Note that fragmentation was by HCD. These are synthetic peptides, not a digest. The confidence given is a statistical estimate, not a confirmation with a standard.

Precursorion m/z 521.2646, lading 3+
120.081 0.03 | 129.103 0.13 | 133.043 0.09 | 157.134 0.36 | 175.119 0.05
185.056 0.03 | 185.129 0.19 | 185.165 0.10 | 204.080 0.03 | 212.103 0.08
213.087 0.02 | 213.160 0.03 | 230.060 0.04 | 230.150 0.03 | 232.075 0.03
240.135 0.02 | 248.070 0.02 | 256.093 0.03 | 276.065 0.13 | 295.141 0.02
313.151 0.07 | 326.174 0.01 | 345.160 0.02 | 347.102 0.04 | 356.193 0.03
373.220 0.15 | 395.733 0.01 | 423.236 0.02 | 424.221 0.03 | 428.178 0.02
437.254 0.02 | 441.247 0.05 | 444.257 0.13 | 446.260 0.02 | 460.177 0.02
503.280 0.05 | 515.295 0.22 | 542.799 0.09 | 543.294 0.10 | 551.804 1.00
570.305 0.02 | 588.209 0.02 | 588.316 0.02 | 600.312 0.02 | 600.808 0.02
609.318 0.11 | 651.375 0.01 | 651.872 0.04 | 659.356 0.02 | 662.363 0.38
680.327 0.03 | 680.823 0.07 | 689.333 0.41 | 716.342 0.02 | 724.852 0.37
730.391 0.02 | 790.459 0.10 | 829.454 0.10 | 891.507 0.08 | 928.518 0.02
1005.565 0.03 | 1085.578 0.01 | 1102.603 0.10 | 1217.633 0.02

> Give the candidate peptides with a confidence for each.
1) LAC(+57.02)DPNTKFAAPTR, 99%

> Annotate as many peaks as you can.
120.081 is imm F | 133.043 is imm C(cam) | 157.134 is a(2) | 175.119 is y(1) | 185.129 is b(2) | 204.080 is AC(+57.02)-CO internal | 212.103 is PN internal | 213.087 is DP internal | 230.150 is TK internal | 232.075 is AC(+57.02) internal | 240.135 is AAP internal | 248.070 is C(+57.02)D-CO internal | 276.065 is C(+57.02)D internal | 295.141 is PNT-H2O internal | 313.151 is PNT internal | 345.160 is b(3) | 347.102 is AC(+57.02)D internal | 356.193 is y(3)-NH3 | 373.220 is y(3) | 395.733 is y(7)++ | 428.178 is DPNT internal | 437.254 is y(8)-H2O++ | 441.247 is PNTK internal | 444.257 is y(4) | 446.260 is y(8)++ | 503.280 is y(9)++ | 515.295 is y(5) | 542.799 is y(10)-H2O++ | 543.294 is y(10)-NH3++ | 551.804 is y(10)++ | 588.316 is PNTKF internal | 600.312 is y(11)-H2O++ | 600.808 is y(11)-NH3++ | 609.318 is y(11)++ | 659.356 is PNTKFA internal | 662.363 is y(6) | 680.327 is y(12)-H2O++ | 680.823 is y(12)-NH3++ | 689.333 is y(12)++ | 716.342 is y(13)-NH3++ | 724.852 is y(13)++ | 790.459 is y(7) | 891.507 is y(8) | 1085.578 is y(10)-NH3 | 1102.603 is y(10) | 1217.633 is y(11)